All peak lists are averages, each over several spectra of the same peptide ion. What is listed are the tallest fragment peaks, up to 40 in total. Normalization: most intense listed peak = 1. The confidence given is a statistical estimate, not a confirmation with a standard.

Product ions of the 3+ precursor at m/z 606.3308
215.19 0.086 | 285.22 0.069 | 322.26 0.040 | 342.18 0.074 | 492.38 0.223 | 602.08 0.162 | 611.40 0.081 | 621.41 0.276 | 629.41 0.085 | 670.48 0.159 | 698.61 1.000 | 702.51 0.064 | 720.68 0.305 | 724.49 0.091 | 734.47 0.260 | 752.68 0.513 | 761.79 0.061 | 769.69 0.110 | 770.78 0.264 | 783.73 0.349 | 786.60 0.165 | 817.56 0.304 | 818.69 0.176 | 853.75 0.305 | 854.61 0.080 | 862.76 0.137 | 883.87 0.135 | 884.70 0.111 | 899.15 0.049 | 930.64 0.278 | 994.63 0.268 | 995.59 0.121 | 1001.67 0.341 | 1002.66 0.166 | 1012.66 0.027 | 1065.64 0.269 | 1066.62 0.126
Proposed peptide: VITPGFHALFIEAM[+15.9949]VR
Chance of being right: 90%
PTMs: oxidation on M14
Theoretical neutral mass: 1815.9706 Da
Explained intensity: 31%
Backbone bonds with an ion: 7 of 15
Order not fixed by the main ion series: V1-T3, P4-F6, L9-F10, A13-R16
Assignments: 492.38 [y4], 621.41 [y5], 734.47 [y6], 994.63 [y8], 1065.64 [y9], 602.08 [y10^2], 752.68 [y13^2], 724.49 [a7], 995.59 [y8 M+1], 1066.62 [y9 M+1]

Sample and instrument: Organism of origin: Zea mays. Fragmentation by HCD. Low-resolution MS/MS; allow 0.5 m/z on fragment masses.